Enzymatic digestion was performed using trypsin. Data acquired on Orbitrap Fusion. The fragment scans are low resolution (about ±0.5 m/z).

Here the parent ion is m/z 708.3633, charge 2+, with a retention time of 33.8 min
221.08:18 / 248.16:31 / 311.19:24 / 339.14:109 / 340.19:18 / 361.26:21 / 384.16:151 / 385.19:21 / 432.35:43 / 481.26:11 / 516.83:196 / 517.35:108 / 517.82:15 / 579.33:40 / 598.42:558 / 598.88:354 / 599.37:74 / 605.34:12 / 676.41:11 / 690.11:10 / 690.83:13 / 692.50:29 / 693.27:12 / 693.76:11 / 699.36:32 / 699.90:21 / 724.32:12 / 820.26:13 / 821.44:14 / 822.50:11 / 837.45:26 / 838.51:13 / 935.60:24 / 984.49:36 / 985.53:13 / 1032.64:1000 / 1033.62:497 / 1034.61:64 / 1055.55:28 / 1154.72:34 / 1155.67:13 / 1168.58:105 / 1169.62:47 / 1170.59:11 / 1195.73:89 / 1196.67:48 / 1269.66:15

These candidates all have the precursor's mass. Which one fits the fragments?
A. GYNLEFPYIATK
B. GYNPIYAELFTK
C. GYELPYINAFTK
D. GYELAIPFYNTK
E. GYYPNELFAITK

Option E: GYYPNELFAITK.

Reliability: almost certain, 99%
Peak assignments:
ion	m/z
y2	248.16
y3	361.26
b3	384.16
b3 isotope	385.19
y4	432.35
b4	481.26
y9 2+	516.83
y5	579.33
y10 2+	598.42
y6	692.50
precursor-H2O 2+	699.36
b6	724.32
b7	837.45
b7 isotope	838.51
y8	935.60
b8	984.49
b8 isotope	985.53
y9	1032.64
y9 isotope	1033.62
b9	1055.55
b10	1168.58
b10 isotope	1169.62
y10	1195.73
y10 isotope	1196.67
b11	1269.66